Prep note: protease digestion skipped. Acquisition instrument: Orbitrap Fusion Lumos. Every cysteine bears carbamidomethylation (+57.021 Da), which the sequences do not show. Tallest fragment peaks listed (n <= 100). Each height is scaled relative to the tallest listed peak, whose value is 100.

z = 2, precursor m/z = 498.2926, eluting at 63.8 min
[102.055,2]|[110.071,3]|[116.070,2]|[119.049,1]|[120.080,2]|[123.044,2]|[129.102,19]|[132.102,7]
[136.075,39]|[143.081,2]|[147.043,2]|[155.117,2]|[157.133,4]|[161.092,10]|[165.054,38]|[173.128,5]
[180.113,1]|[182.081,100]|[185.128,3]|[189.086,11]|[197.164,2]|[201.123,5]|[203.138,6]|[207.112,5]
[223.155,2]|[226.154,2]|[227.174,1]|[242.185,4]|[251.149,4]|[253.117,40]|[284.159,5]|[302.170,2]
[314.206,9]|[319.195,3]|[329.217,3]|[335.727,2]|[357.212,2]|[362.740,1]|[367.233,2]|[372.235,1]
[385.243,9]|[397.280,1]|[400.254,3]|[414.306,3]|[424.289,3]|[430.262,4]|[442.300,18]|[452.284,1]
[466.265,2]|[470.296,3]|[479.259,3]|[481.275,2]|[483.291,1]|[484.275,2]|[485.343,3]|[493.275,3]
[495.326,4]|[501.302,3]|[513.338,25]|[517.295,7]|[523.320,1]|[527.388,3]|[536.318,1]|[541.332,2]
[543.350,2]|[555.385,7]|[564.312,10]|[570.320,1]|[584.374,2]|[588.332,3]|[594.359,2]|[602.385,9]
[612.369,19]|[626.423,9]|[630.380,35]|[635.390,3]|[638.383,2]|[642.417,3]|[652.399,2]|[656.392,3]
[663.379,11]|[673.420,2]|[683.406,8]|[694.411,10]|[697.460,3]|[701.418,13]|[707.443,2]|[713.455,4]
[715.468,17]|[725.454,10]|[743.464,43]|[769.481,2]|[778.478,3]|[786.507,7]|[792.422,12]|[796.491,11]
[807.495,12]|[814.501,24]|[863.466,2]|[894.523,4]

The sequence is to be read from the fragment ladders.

Precursor m/z = 498.2926, charge = 2+, neutral mass = 994.571 Da.

With water plus a proton (19.018) as the starting point, the y ladder from the C-terminus reads:
y1 182.081: +163.063 = Y
y2 253.117: +71.036 = A
y? 694.411: +441.294 = a gap that this step does not resolve
y? 807.495: +113.084 = L/I
y? 894.523: +87.028 = S
Subtracting the last y ion from MH+: 101.05 = T

The b-ion series, read from the N-terminus, with a start of 1.007 (one proton):
b2 189.086: +188.079 = perhaps G + M, or S + T (order unknown)
b3 302.170: +113.084 = L/I
b4 430.262: +128.092 = K
b5 517.295: +87.033 = S
b6 630.380: +113.085 = L/I
b7 743.464: +113.084 = L/I
b8 814.501: +71.037 = A
MH+ less water exceeds the last b ion by 163.07, corresponding to Y

Answer: the peptide is TSIKSLLAY, with calculated mass 994.570 Da. The masses do not tell L from I, so that choice is not read from the ladders.

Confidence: confident
Peak annotations:
imm Y 136.075
int. LA-28 157.133
a2 161.092
int. SI-28 173.128
y1 182.081
int. LA 185.128
b2 189.086
int. SI 201.123
int. LL 227.174
int. IK 242.185
y2 253.117
b3-18 284.159
b3 302.170
int. SLL 314.206
int. SIK 329.217
b7^2 372.235
int. SLLA 385.243
b4 430.262
int. IKSL 442.300
b5 517.295
a6 602.385
b6-18 612.369
b6 630.380
y6 694.411
a7 715.468
b7-18 725.454
b7 743.464
a8 786.507
b8-18 796.491
y7 807.495
b8 814.501
y8 894.523